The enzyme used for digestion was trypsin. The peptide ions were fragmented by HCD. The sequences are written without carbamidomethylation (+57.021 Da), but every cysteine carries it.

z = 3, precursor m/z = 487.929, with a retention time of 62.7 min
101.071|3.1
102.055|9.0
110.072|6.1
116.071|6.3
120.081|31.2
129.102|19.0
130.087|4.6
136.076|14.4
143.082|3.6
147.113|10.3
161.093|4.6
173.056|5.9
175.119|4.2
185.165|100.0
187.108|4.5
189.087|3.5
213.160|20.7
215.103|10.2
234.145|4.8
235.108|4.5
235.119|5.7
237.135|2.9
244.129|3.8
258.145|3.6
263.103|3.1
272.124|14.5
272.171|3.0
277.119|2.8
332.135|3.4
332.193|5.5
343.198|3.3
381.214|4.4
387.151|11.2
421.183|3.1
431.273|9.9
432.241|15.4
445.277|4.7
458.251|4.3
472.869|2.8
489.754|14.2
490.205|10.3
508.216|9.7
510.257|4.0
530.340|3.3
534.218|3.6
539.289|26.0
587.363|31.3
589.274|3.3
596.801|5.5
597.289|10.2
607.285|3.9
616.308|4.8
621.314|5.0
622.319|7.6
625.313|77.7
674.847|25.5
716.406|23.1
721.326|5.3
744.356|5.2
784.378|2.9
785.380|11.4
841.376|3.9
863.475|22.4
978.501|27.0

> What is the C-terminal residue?
Lysine (K).

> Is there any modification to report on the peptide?
No.

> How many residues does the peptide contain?
Length: 13 residues.

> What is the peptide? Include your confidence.
1) LVGDVDFEGVRQK - 0.99

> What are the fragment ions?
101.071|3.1 imm(Q)
102.055|9.0 imm(E)
110.072|6.1 none
116.071|6.3 none
120.081|31.2 imm(F)
129.102|19.0 y1-H2O
130.087|4.6 y1-NH3
136.076|14.4 none
143.082|3.6 none
147.113|10.3 y1
161.093|4.6 none
173.056|5.9 GD internal
175.119|4.2 none
185.165|100.0 a2
187.108|4.5 DV-CO internal
189.087|3.5 none
213.160|20.7 b2
215.103|10.2 DV internal
234.145|4.8 none
235.108|4.5 DF-CO internal
235.119|5.7 none
237.135|2.9 none
244.129|3.8 none
258.145|3.6 y2-NH3
263.103|3.1 DF internal
272.124|14.5 VGD internal
272.171|3.0 none
277.119|2.8 FE internal
332.135|3.4 none
332.193|5.5 none
343.198|3.3 none
381.214|4.4 none
387.151|11.2 GDVD internal
421.183|3.1 none
431.273|9.9 y3
432.241|15.4 y7^2
445.277|4.7 none
458.251|4.3 none
472.869|2.8 none
489.754|14.2 y8^2
490.205|10.3 none
508.216|9.7 none
510.257|4.0 none
530.340|3.3 y4
534.218|3.6 none
539.289|26.0 y9^2
587.363|31.3 y5
589.274|3.3 none
596.801|5.5 y10^2
597.289|10.2 none
607.285|3.9 none
616.308|4.8 y11-H2O^2
621.314|5.0 none
622.319|7.6 none
625.313|77.7 y11^2
674.847|25.5 y12^2
716.406|23.1 y6
721.326|5.3 none
744.356|5.2 none
784.378|2.9 none
785.380|11.4 none
841.376|3.9 none
863.475|22.4 y7
978.501|27.0 y8